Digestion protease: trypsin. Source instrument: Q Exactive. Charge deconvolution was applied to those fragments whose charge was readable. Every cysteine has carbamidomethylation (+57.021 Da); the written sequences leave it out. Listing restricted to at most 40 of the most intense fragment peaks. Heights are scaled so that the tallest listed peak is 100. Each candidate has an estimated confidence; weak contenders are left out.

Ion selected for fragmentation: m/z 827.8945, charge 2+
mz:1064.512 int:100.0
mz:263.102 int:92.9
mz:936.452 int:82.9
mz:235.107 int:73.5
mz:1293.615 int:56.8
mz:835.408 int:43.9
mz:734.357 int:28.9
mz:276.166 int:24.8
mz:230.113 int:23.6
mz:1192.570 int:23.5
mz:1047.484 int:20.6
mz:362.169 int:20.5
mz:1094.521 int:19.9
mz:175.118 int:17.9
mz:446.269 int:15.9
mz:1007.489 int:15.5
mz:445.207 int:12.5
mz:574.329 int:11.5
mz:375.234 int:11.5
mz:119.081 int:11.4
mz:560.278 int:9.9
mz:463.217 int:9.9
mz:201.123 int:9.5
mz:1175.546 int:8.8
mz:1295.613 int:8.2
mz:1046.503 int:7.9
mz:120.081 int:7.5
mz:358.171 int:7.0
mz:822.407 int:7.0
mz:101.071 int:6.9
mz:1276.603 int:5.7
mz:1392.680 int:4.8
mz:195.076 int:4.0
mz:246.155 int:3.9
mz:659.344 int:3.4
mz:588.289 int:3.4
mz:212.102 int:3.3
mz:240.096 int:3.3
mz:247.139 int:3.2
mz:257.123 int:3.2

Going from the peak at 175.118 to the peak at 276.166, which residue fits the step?
For a gap of 101.048, the match is threonine (T), with residue mass 101.048.

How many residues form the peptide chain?
Length: 14 residues.

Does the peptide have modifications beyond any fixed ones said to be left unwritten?
None.

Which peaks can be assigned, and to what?
m/z 175.118: y1+
m/z 276.166: y2+
m/z 375.234: y3+
m/z 446.269: y4+
m/z 574.329: y5+
m/z 734.357: y6+
m/z 835.408: y7+
m/z 936.452: y8+
m/z 1064.512: y9+
m/z 1192.570: y10+
m/z 1293.615: y11+
m/z 1392.680: y12+
m/z 263.102: b2+
m/z 362.169: b3+
m/z 463.217: b4+
m/z 1046.503: y9-H2O+
m/z 1047.484: y9-NH3+
m/z 1175.546: y10-NH3+
m/z 445.207: b4-H2O+
m/z 235.107: a2+
m/z 201.123: internal-VT
m/z 212.102: internal-TQ-H2O
m/z 230.113: internal-TQ
m/z 257.123: internal-QQ
m/z 358.171: internal-TQQ
m/z 101.071: Q immonium
m/z 120.081: F immonium

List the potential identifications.
DFVTQQTTCQAVTR
Confidence: 0.99

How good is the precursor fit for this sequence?
The m/z should be 827.8963 in theory, so the error is -2.2 ppm.

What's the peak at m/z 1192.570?
mz=1192.570; ion=y10+; description=the last 10 residues (QQTTCQAVTR), charge 1+

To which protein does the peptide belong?
Protein SLFN14 (SLFN14, P0C7P3), residues 632 to 645.